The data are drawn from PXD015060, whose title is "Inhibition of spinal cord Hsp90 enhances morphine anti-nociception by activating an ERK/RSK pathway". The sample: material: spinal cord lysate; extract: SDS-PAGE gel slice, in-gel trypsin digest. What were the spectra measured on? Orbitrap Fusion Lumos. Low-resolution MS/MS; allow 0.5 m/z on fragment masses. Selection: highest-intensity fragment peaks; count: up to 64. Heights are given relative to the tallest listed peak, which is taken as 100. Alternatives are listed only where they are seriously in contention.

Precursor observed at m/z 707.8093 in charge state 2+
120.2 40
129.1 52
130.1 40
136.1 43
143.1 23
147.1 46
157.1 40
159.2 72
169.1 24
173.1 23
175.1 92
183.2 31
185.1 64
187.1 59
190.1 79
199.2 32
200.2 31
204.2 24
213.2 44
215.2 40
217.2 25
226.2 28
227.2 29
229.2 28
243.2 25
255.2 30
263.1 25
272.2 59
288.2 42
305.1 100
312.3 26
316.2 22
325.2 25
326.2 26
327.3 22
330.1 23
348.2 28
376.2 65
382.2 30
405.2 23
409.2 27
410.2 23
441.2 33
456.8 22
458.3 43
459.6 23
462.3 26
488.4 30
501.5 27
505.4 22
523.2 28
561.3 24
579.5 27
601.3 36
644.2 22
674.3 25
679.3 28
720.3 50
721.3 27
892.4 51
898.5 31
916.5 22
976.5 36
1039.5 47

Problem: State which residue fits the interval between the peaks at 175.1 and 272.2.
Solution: Spacing 97.1 -> proline (P), residue mass 97.1.

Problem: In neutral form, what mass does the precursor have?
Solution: The value is 1413.604 Da, the product of (m/z − 1.00728) and 2.

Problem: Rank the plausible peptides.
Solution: (+42.01)-M(+15.99)DAFGDYVWPR (very high)

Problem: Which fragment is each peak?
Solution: 120.2 = immonium F; 136.1 = immonium Y; 157.1 = y1-H2O; 159.2 = immonium W; 175.1 = y1; 190.1 = b1; 272.2 = y2; 305.1 = b2; 348.2 = a3; 376.2 = b3; 458.3 = y3; 523.2 = b4; 720.3 = y5; 721.3 = y5 isotope; 892.4 = y7; 1039.5 = y8

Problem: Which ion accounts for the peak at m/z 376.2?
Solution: The peak at m/z 376.2 belongs to b3, i.e. the first 3 residues (MDA), charge 1+.